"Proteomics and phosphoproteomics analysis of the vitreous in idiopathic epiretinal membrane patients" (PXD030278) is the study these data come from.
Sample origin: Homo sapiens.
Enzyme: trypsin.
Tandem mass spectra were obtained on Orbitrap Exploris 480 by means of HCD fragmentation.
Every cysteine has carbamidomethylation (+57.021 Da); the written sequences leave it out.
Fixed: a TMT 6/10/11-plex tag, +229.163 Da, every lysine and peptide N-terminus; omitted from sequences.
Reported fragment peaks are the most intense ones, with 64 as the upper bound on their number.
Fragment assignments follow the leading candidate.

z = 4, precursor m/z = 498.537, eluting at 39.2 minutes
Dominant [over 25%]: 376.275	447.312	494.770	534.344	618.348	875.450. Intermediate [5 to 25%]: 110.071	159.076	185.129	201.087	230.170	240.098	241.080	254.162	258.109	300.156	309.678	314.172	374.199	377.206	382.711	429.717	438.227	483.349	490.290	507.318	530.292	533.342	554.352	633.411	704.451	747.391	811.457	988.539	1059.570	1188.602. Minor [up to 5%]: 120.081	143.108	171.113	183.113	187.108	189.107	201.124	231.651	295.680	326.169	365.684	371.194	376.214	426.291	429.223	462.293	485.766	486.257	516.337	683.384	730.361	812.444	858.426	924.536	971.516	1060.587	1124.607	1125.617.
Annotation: 376.275 (y1 +K) | 447.312 (y2 +A) | 534.344 (y3 +S) | 633.411 (y4 +V) | 704.451 (y5 +A) | 376.214 (y12⁴⁺) | 377.206 (b1 +M(ox)) | 490.290 (b2 +L) | 618.348 (b3 +Q) | 747.391 (b4 +E) | 875.450 (b5 +Q) | 988.539 (b6 +L) | 1059.570 (b7 +A) | 1188.602 (b8 +E) | 516.337 (y3-H2O) | 426.291 (b2-CH4SO) | 554.352 (b3-CH4SO) | 730.361 (b4-NH3) | 858.426 (b5-NH3) | 924.536 (b6-CH4SO) | 971.516 (b6-NH3) | 462.293 (a2) | 159.076 (int. SA) | 171.113 (int. VA) | 185.129 (int. LA) | 187.108 (int. VS) | 201.087 (int. AE) | 240.098 (int. QE-H2O) | 258.109 (int. QE) | 300.156 (int. AEV) | 314.172 (int. LAE) | 371.194 (int. LQE) | 230.170 (cleaved tag)
Suggested sequence: M(ox)LQEQLAEVAVSAK
Confidence: 99%
Monoisotopic mass: 1990.1175 Da; Share of listed intensity explained: 72%; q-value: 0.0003; Neutral mass: 1990.119 Da; Residues whose order the peaks leave open: none